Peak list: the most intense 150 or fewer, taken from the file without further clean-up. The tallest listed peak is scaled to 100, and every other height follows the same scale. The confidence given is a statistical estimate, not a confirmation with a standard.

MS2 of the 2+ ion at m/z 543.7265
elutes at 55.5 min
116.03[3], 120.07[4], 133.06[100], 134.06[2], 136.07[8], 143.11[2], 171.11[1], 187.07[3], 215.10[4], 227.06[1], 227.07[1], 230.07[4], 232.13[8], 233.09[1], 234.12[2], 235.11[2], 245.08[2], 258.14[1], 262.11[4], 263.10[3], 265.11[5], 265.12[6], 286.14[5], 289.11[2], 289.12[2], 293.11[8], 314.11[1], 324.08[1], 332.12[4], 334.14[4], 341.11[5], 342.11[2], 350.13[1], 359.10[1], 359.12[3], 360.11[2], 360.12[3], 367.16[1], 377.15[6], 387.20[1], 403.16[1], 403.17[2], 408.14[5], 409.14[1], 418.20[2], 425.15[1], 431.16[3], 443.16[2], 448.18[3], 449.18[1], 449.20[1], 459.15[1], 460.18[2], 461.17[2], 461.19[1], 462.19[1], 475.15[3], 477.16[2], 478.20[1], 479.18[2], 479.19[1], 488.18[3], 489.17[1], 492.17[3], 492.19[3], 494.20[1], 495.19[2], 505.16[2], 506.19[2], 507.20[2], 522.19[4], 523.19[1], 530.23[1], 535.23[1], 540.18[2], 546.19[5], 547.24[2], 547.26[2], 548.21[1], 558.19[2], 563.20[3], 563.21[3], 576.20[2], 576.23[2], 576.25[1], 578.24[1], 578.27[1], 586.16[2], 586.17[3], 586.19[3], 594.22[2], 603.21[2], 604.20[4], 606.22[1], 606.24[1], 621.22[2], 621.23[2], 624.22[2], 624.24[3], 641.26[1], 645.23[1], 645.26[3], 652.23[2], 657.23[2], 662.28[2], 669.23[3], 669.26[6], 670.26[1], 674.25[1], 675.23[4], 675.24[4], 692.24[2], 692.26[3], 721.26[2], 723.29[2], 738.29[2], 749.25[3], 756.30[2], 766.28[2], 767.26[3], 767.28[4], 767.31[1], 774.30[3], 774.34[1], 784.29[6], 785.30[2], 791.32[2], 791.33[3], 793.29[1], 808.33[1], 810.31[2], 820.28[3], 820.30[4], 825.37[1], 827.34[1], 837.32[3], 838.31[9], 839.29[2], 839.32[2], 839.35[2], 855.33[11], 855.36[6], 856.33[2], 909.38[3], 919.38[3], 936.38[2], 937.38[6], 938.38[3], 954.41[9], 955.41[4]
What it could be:
1. YEDNFDAVN - 0.98
Modified residues: none | Chemical formula: C47H63N11O19 | Calculated mass: 1085.4302 Da | Error: +7.6 ppm | Share of listed intensity explained: 26% | Backbone bonds with an ion: 7 of 8 | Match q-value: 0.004 | From protein: Oxygen-evolving enhancer protein 2, chloroplastic (PSBP, P11471) | Taxon: Chlamydomonas reinhardtii | Neutral mass: 1085.438 Da | Termini: one end was not made by the enzyme | Order not shown by the fragments: Y1-E2
Identified fragments: 232.13 y(2); 418.20 y(4); 293.11 b(2); 408.14 b(3); 522.19 b(4); 669.26 b(5); 784.29 b(6); 855.33 b(7); 954.41 b(8); 215.10 y(2)-NH3; 286.14 y(3)-NH3; 547.26 y(5)-H2O; 662.28 y(6)-NH3; 505.16 b(4)-NH3; 652.23 b(5)-NH3; 766.28 b(6)-H2O; 767.26 b(6)-NH3; 837.32 b(7)-H2O; 838.31 b(7)-NH3; 936.38 b(8)-H2O; 937.38 b(8)-NH3; 265.12 a(2); 641.26 a(5); 409.14 b(3) isotope; 523.19 b(4) isotope; 670.26 b(5) isotope; 785.30 b(6) isotope; 839.32 b(7)-NH3 isotope; 856.33 b(7) isotope; 938.38 b(8)-NH3 isotope; 955.41 b(8) isotope

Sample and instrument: The sample under study is from Chlamydomonas reinhardtii. Proteins were subjected to digestion with trypsin. The measurements were made on TripleTOF 5600.